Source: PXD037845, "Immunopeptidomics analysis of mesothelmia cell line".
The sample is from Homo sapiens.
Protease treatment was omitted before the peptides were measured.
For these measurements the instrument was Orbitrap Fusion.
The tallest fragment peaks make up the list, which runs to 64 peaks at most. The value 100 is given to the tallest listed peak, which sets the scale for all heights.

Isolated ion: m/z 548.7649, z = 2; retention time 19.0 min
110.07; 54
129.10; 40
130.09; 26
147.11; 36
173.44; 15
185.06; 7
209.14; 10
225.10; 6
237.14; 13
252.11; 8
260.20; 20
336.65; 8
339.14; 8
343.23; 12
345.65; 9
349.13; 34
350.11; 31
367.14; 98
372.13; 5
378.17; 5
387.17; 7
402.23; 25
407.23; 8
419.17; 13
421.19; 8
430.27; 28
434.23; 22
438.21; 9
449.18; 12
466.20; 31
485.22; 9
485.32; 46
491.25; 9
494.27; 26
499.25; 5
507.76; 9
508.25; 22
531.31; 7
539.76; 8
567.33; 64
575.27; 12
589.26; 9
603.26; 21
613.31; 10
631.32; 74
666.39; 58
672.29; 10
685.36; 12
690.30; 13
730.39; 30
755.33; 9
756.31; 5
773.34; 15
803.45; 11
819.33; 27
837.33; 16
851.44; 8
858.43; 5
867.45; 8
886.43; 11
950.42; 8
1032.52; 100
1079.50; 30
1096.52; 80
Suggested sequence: DNHVHSM[Oxidation]LK
Posterior probability: 99%
PTMs: oxidation on M7 | Formula: C45H73N15O15S | Theoretical neutral mass: 1095.5131 Da | Explained intensity: 77% | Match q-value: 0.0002
Peak annotations: b3+ = 367.14, precursor+ = 1096.52, y5+ = 631.32, y5-CH4SO+ = 567.33, y6-CH4SO+ = 666.39, imm. H = 110.07, y1-H2O+ = 129.10, y1+ = 147.11, b3-H2O+ = 349.13, b3-NH3+ = 350.11, b4+ = 466.20, y6+ = 730.39, y4-CH4SO+ = 430.27, b7-H2O+ = 819.33, y4+ = 494.27, y1-NH3+ = 130.09, y7-CH4SO++ = 402.23, y7++ = 434.23, b5+ = 603.26, y2+ = 260.20, b7+ = 837.33, b7-CH4SO+ = 773.34, int HV = 237.14, b6+ = 690.30, b7++ = 419.17, b4-NH3+ = 449.18, y3-CH4SO+ = 343.23, a5+ = 575.27, y7-CH4SO+ = 803.45, int HV-CO = 209.14, y5-H2O+ = 613.31, b6-H2O+ = 672.29, b6++ = 345.65, a4+ = 438.21, int HSM[Oxidation]L = 485.22, y8++ = 491.25, int NH = 252.11, b6-H2O++ = 336.65, b8+ = 950.42, y3+ = 407.23, y7+ = 867.45, precursor-H2O++ = 539.76, a3+ = 339.14, int HS = 225.10, int HSM[Oxidation] = 372.13